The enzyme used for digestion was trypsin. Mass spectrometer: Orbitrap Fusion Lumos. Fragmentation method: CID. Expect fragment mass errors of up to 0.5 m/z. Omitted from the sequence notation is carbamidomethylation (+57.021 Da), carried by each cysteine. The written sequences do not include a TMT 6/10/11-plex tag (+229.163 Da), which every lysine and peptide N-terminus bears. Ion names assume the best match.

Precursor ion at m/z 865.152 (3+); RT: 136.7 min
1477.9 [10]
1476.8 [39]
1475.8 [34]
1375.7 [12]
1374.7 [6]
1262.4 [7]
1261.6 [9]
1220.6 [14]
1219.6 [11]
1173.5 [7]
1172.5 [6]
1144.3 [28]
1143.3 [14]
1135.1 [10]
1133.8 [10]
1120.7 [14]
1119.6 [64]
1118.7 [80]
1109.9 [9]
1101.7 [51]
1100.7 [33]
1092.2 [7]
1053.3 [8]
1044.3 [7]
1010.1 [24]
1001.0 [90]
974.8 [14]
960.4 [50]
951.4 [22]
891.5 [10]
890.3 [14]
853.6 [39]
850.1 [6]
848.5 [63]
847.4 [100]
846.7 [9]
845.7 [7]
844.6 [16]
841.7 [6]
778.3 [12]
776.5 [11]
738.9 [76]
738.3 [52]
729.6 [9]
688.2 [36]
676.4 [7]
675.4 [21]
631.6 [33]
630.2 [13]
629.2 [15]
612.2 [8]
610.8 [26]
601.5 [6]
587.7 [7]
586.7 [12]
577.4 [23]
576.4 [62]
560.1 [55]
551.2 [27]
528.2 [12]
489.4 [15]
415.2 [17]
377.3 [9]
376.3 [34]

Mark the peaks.
y1 at 376.3, y1+i at 377.3, y2 at 489.4, y8^2 at 560.1, y3 at 576.4, y3+i at 577.4, y9-H2O^2 at 601.5, y9^2 at 610.8, b9^2 at 631.6, y4 at 675.4, y4+i at 676.4, b10^2 at 688.2, b11-H2O^2 at 729.6, b11^2 at 738.3, y5 at 776.5, b5 at 847.4, b5+i at 848.5, b15^2 at 960.4, b17^2 at 1053.3, b18-H2O^2 or y8-H2O at 1100.7, y8-NH3 at 1101.7, b18^2 at 1109.9, y8 at 1118.7, y8+i at 1119.6, y9 at 1219.6, b9 at 1261.6, b9+i at 1262.4, b10 at 1374.7, b11 at 1475.8

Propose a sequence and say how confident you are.
LYDLLPGMELTPMNTVSLK
ID confidence: 99%